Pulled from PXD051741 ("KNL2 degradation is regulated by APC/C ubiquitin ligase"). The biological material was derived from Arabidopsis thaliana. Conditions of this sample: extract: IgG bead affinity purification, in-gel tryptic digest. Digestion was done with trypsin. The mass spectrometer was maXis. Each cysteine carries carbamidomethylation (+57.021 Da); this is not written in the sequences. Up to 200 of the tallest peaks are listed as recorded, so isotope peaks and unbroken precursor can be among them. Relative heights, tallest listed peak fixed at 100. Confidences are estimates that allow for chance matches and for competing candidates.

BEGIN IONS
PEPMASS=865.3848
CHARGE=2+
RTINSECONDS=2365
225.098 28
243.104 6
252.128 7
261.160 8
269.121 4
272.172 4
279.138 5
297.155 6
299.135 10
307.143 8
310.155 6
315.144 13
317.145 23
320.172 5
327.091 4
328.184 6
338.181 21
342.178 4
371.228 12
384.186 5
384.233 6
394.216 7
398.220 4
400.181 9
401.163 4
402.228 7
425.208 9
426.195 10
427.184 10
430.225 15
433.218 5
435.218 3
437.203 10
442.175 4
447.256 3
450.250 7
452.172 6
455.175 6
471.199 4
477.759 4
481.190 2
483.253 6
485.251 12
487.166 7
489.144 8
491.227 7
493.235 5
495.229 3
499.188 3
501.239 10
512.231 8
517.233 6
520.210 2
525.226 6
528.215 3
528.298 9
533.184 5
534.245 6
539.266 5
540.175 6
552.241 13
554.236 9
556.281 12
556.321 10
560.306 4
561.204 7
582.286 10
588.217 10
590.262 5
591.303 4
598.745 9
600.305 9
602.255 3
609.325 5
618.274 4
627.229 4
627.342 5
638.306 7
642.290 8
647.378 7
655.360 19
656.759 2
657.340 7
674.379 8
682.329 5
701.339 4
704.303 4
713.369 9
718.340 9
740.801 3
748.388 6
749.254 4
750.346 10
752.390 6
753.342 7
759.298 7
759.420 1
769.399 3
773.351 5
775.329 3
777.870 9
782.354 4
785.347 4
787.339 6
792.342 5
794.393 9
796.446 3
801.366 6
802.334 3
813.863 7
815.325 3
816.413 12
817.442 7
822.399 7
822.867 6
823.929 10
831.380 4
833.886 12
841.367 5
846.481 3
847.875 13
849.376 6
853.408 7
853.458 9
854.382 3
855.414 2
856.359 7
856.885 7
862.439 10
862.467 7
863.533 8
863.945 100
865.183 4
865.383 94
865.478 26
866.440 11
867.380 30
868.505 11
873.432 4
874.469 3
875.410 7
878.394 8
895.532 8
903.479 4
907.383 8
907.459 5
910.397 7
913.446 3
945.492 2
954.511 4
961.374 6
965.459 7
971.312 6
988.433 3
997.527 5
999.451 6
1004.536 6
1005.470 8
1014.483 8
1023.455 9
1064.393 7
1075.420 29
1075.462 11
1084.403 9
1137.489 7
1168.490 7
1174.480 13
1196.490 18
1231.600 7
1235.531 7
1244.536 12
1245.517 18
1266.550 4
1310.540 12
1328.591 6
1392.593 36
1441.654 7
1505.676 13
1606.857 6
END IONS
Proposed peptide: SHIFAVNM[+15.9949]FDDFDR (0.90)
Mods: oxidation on M8
Chemical formula: C77H108N20O24S
Monoisotopic mass: 1728.7566 Da
Share of listed intensity explained: 23%
Cleavages seen: 7 of 13
Residues the ladder does not order: S1-H2, M8-D10, D11-R14
Identified fragments: 865.383 (parent(2+)); 1392.593 (y11); 1075.420 (y8); 225.098 (b2); 338.181 (b3); 655.360 (b6); 1245.517 (y10); 1174.480 (y9); 1505.676 (y12); 552.241 (y4); 485.251 (b4); 556.281 (b5); 753.342 (y12(2+)); 856.885 (parent-NH3(2+)); 1328.591 (y11-CH4SO); 961.374 (y7); 320.172 (b3-H2O); 398.220 (HIF internal); 769.399 (b7); 481.190 (y7(2+))